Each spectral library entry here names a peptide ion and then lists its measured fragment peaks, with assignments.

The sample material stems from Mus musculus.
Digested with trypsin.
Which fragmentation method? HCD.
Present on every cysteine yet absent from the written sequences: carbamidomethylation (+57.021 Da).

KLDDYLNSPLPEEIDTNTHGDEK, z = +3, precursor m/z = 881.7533
```text
199.108, 150 int(PE-CO)
227.102, 334 int(PE)
258.145, 155 y2-H2O
276.155, 198 y2
356.144, 430 int(PEE)
448.204, 186 y4
466.229, 255 b8-H2O++
475.234, 174 b8++
584.256, 160 int(PEEID)
585.260, 182 y5
686.309, 134 y6
733.823, 175 y13-H2O++
742.827, 980 y13++
748.388, 242 b6
800.350, 157 y7
862.428, 261 b7
863.426, 402
864.418, 221
872.415, 126
872.918, 156
901.400, 351 y8
931.452, 329 b8-H2O
949.460, 671 b8
1000.427, 229
1005.525, 148
1016.427, 661 y9
1069.524, 451
1071.491, 126
1129.514, 303 y10
1131.593, 138
1142.577, 157 b10-NH3
1159.599, 970 b10
1184.573, 126
1209.501, 162
1258.554, 303 y11
1377.630, 194
1387.599, 212 y12
1466.636, 124 y13-H2O
1467.624, 134 y13-NH3
1484.651, 999 y13
```
Confidence in the match: 99%

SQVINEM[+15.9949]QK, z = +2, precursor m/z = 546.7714
```text
84.081, 160 imm K-NH3
86.097, 280 imm L/I
102.055, 104 imm E
105.066, 274
110.072, 130
112.087, 70
129.066, 84
129.102, 307 y1-H2O
130.087, 134 y1-NH3
147.113, 222 y1
158.093, 65
175.119, 659
181.061, 179
185.165, 126
199.071, 113 b2-NH3
213.159, 99
216.098, 999 b2
216.618, 67
216.643, 156
217.082, 73
234.145, 78
243.134, 75
244.165, 101
257.162, 132 y2-H2O
272.161, 152
315.166, 200 b3
344.236, 68
372.232, 88
422.207, 63 y3
502.317, 301
528.261, 214
528.333, 67
529.312, 222
537.261, 87
601.292, 80 y5-CH4SO
665.293, 160 y5
714.372, 96
778.373, 189 y6
813.442, 110 y7-CH4SO
877.441, 179 y7
```
Confidence in the match: 99%